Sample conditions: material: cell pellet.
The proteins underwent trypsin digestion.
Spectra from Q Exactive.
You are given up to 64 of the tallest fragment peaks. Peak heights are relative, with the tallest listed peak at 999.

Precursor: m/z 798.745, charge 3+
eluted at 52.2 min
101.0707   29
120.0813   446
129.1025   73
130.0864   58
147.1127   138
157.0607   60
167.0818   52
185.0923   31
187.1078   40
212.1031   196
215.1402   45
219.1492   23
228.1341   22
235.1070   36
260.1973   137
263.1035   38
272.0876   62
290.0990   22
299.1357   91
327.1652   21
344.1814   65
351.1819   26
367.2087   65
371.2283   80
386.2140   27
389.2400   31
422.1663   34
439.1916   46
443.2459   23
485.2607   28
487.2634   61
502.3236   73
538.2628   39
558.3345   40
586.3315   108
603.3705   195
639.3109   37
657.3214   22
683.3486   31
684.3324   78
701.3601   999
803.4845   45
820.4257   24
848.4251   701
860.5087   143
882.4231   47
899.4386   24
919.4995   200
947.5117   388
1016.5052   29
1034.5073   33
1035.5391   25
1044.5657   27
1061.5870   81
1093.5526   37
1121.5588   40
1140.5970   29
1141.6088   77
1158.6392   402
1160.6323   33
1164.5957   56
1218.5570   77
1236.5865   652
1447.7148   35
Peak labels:
y1 +K: 147.11
y2 +I: 260.20
y3 +E: 389.24
y4 +L: 502.32
y5 +T: 603.37
y7 +TV: 803.48
y8 +G: 860.51
y10 +NS: 1061.59
y11 +P: 1158.64
y14 +SSD: 1447.71
b3 +RTQ: 386.21
b4 +T: 487.26
b5 +V: 586.33
b6 +D: 701.36
b6²⁺: 351.18
b7 +F: 848.43
b10 +VSS: 1121.56
b11 +D: 1236.59
y1-H2O: 129.10
y1-NH3: 130.09
y3-H2O: 371.23
y10-NH3: 1044.57
y11-NH3: 1141.61
b6-H2O: 683.35
b6-NH3: 684.33
b9-H2O: 1016.51
a5: 558.33
a7: 820.43
internal VS: 187.11
internal PN: 212.10
internal TL: 215.14
internal DF-CO: 235.11
internal DF: 263.10
internal SSD-H2O: 272.09
internal SSD: 290.10
internal PNS: 299.14
internal TLE: 344.18
Q immonium: 101.07
F immonium: 120.08
Suggested sequence: RTQTVDFVSSDPNSGTVTLEIK
Chance of being right: 99%
Lower-ranked matches: none in contention
Molecular formula: C102H168N28O38 | Intensity explained: 79% | Backbone bonds with an ion: 16 of 21 | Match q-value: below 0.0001 | Neutral mass: 2393.213 Da